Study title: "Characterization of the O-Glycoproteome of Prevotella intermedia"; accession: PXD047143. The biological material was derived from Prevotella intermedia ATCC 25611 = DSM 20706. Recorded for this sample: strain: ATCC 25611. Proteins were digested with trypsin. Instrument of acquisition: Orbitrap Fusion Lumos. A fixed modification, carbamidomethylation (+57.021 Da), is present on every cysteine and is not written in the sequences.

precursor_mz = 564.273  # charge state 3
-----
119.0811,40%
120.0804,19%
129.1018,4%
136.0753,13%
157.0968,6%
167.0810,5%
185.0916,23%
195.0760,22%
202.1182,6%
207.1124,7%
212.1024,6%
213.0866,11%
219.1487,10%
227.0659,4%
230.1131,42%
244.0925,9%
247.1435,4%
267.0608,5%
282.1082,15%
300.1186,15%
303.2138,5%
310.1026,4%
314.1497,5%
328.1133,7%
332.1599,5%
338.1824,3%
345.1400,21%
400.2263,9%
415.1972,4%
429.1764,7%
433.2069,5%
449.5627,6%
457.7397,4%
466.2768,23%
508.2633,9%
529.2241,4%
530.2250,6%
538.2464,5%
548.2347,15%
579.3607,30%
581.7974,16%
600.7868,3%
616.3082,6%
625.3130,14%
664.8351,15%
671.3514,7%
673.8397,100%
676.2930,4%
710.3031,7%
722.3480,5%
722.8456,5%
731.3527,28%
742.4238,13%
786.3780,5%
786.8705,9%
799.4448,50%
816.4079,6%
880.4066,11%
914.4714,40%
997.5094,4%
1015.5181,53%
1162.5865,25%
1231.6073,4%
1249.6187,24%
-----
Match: TQDPSFTN[Deamidated]GYIYRK
P(correct): 0.99
Modified residues: deamidation on N8; Share of listed intensity explained: 83%; Bond coverage: 11 of 13; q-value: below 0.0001; Precursor neutral mass: 1689.797 Da
Assignments: 120.0804 [imm(F)] | 129.1018 [y1-H2O] | 136.0753 [imm(Y)] | 157.0968 [int(PS-CO)] | 167.0810 [int(PS-H2O)] | 185.0916 [int(PS)] | 202.1182 [a2] | 212.1024 [b2-H2O] | 213.0866 [b2-NH3] | 230.1131 [b2] | 244.0925 [int(QD)] | 282.1082 [int(DPS-H2O)] | 300.1186 [int(DPS)] | 303.2138 [y2] | 314.1497 [int(PSF-H2O)] | 328.1133 [b3-NH3] | 332.1599 [int(PSF)] | 345.1400 [b3] | 400.2263 [y6 2+] | 433.2069 [int(PSFT)] | 449.5627 [y11 3+] | 457.7397 [y7 2+] | 466.2768 [y3] | 508.2633 [y8 2+] | 529.2241 [b5] | 548.2347 [int(PSFTN[Deamidated])] | 579.3607 [y4] | 581.7974 [y9 2+] | 616.3082 [y10-H2O 2+] | 625.3130 [y10 2+] | 664.8351 [y11-H2O 2+] | 673.8397 [y11 2+] | 676.2930 [b6] | 722.3480 [y12-H2O 2+] | 722.8456 [y12-NH3 2+] | 731.3527 [y12 2+] | 742.4238 [y5] | 786.3780 [y13-H2O 2+] | 786.8705 [y13-NH3 2+] | 799.4448 [y6] | 914.4714 [y7] | 997.5094 [y8-H2O] | 1015.5181 [y8] | 1162.5865 [y9] | 1231.6073 [y10-H2O] | 1249.6187 [y10]